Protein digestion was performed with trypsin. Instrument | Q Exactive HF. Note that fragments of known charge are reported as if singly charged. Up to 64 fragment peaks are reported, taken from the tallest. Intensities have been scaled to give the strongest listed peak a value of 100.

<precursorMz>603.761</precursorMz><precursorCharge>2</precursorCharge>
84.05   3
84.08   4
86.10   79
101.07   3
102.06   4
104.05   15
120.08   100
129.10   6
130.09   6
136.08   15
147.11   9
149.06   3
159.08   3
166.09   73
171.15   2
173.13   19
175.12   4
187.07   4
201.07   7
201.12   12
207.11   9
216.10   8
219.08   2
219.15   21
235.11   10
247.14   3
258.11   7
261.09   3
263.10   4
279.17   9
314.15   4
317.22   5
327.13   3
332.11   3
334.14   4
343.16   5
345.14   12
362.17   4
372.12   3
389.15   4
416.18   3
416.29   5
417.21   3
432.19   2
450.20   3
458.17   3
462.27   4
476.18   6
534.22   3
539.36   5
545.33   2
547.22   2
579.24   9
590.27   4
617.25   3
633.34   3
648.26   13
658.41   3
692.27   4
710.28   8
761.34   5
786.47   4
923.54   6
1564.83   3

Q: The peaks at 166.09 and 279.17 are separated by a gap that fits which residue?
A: With a residue mass of 113.08, leucine or isoleucine (L/I) matches the gap of 113.08.

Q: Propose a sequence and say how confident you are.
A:
* YASQEMMSIF, probability 99%

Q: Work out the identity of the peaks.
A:
120.08: immonium F
86.10: immonium L/I
166.09: y1
173.13: internal SI-CO
136.08: immonium Y
104.05: immonium M
345.14: internal SQE
201.12: internal SI
235.11: b2
579.24: b5
207.11: a2
279.17: y2
216.10: internal SQ
710.28: b6
201.07: internal MS-H2O
258.11: internal QE
476.18: internal SQEM
389.15: internal QEM
102.06: immonium E
692.27: b6-H2O
450.20: b4
101.07: immonium Q
84.05: immonium E-H2O
159.08: internal AS
327.13: internal SQE-H2O
416.18: internal ASQE
261.09: internal EM
219.08: internal MS
432.19: b4-H2O

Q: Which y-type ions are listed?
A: y1 and y2.

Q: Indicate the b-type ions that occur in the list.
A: b2, b4, b5 and b6.